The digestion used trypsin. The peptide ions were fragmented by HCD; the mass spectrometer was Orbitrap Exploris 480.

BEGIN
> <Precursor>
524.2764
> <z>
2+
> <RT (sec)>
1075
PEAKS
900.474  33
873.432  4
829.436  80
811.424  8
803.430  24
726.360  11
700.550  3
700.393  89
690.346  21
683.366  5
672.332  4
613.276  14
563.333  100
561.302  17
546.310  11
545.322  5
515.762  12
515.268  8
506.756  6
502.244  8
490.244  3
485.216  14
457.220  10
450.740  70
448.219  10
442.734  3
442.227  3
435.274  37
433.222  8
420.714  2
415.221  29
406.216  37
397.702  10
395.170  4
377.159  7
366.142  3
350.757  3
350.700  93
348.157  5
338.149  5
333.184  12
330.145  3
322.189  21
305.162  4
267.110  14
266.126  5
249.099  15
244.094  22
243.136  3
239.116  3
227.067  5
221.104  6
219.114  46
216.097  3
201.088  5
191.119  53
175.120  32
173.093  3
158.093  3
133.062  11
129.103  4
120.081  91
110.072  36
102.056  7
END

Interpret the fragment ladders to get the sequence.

The precursor at m/z 524.2764, charge 2+, has a neutral mass of 1046.538 Da.

y series from the C-terminal end, starting value H2O + H+ (19.018):
y1 175.120: +156.102 = R
y2 322.189: +147.069 = F
y3 435.274: +113.085 = L/I
y4 563.333: +128.059 = Q
y5 700.393: +137.060 = H
y6 829.436: +129.043 = E
y7 900.474: +71.038 = A
How far from the last y ion to MH+? 147.07 = F

Here is the b series, read from the N-terminus and starting from a proton (1.007):
b2 219.114: +218.107 = maybe A + F; order not shown
b3 348.157: +129.043 = E
b4 485.216: +137.059 = H
b5 613.276: +128.060 = Q
b6 726.360: +113.084 = L/I
b7 873.432: +147.072 = F
From: last b ion; to: whole peptide (MH+ - H2O); difference: 156.10 = R

Matched to FAEHQIFR, 1046.530 Da calc. Telling L from I takes more than these masses.

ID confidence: near certain, 99%
Ions assigned:
563.333 y4
350.700 y5(2+)
120.081 imm. F
700.393 y5
829.436 y6
450.740 y7(2+)
191.119 a2
219.114 b2
435.274 y3
406.216 y6-18(2+)
110.072 imm. H
900.474 y7
175.120 y1
415.221 y6(2+)
322.189 y2
249.099 int(EH-18)
485.216 b4
613.276 b5
267.110 int(EH)
515.762 p-17(2+)
726.360 b6
546.310 y4-17
457.220 a4
811.424 y6-18
515.268 p-18(2+)
102.056 imm. E
377.159 int(EHQ-18)
266.126 int(HQ)
348.157 b3
338.149 int(AEH)
201.088 int(AE)
545.322 y4-18
683.366 y5-17
305.162 y2-17
395.170 int(EHQ)
873.432 b7
158.093 y1-17
239.116 int(EH-28)
173.093 int(AE-28)
442.227 y7-17(2+)
330.145 b3-18